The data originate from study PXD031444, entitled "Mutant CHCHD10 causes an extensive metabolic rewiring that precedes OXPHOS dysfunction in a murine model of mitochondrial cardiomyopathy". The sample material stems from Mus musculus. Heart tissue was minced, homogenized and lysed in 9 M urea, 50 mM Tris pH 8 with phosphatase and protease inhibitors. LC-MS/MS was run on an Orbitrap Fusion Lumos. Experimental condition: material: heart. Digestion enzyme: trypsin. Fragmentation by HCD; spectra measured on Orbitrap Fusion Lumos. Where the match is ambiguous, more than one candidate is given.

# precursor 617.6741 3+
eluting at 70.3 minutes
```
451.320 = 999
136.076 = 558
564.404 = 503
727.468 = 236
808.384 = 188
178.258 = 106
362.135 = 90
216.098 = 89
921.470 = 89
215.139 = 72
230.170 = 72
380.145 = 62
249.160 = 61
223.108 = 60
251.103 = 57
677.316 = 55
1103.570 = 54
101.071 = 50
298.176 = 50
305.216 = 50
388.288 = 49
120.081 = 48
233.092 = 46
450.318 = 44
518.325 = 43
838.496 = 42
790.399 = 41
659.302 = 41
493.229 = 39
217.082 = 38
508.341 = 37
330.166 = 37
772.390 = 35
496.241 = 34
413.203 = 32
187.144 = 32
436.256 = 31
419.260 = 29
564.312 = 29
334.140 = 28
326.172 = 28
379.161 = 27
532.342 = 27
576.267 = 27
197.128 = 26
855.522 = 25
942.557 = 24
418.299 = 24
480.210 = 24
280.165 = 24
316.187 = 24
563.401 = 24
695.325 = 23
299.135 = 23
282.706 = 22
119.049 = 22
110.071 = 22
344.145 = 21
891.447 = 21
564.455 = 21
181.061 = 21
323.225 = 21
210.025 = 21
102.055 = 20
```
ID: YSELTTLTSQYIK[+304.2071] - 99%
Elemental formula: C78[13C]7H136N16[15N]2O27
Precursor mass error: +0.4 ppm
Intensity explained: 72%
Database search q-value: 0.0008
Protein match: Plectin (Plec, Q9QXS1)
Protein positions: 1468-1480
Taxon: Mus musculus
Neutral mass: 1850.000 Da
Stretches of unproven order: Y1-S2, L7-T8
Fragment assignments: y1 451.32; y2 564.40; y2++ 282.71; y3 727.47; y4 855.52; y5 942.56; b2 251.10; b3 380.15; b4 493.23; b6 695.33; y4-NH3 838.50; b2-H2O 233.09; b3-H2O 362.14; b5-H2O 576.27; b6-H2O 677.32; b7-H2O 790.40; b8-H2O 891.45; a2 223.11; internal LT-CO 187.14; internal LT-H2O 197.13; internal LT 215.14; internal SQ 216.10; internal SE 217.08; internal LTT-H2O 298.18; internal LTT 316.19; internal SEL 330.17; internal SQY 379.16; internal TSQY 480.21; Q immonium 101.07; E immonium 102.06; Y immonium 136.08; tag ion 305.22